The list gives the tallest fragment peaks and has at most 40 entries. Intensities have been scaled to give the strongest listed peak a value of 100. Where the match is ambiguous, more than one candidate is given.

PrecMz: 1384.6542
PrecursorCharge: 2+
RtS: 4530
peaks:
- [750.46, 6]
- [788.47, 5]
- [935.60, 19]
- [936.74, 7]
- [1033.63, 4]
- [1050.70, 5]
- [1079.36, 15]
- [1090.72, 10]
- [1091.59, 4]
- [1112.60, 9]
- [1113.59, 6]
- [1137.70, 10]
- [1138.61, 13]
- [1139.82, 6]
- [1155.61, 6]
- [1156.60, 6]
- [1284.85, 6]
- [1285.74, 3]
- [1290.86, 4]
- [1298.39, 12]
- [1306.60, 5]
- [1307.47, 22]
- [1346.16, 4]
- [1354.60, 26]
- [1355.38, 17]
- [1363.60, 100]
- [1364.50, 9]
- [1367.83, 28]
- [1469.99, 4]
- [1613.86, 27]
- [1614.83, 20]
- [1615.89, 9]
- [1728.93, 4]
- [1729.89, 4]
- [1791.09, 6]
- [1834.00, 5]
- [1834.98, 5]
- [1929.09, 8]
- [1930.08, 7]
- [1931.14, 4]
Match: [+43.0058]-IGIFDNHSLDGSNAFSDFGTNALNAK - 85%
PTMs: carbamylation on the N-terminus; Monoisotopic mass: 2767.2838 Da; Share of listed intensity explained: 33%; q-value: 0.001; Source protein: Porin (BAE27_08655, A0A1E7YM41); Protein positions: 178-203; Neutral mass: 2767.294 Da
Assignments: y8 = 788.47, y9 = 935.60, y10 = 1050.70, y12 = 1284.85, y14 = 1469.99, y16 = 1613.86, y17 = 1728.93, y19 = 1929.09, y21^2 = 1090.72, y25^2 = 1306.60, b10 = 1155.61, b17 = 1834.00, b10-NH3 = 1138.61, y11 or b10-H2O = 1137.70, y9 iso1 = 936.74, y12 iso1 = 1285.74, y17 iso1 = 1729.89, b17 iso1 = 1834.98, y19 iso1 = 1930.08

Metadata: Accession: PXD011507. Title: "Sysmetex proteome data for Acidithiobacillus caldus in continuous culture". Source organism: Acidithiobacillus caldus. Sample conditions: strain: DSM 8584; genome: GCF_000175575.2; setting: axenic continuous culture, 38 °C; medium: Mackintosh basal salt medium with 5 mM potassium tetrathionate, pH 2.0. Proteins were digested with trypsin. Spectra were recorded on LTQ Orbitrap Elite using CID fragmentation. Fragments were measured at unit resolution, so match them within 0.5 m/z.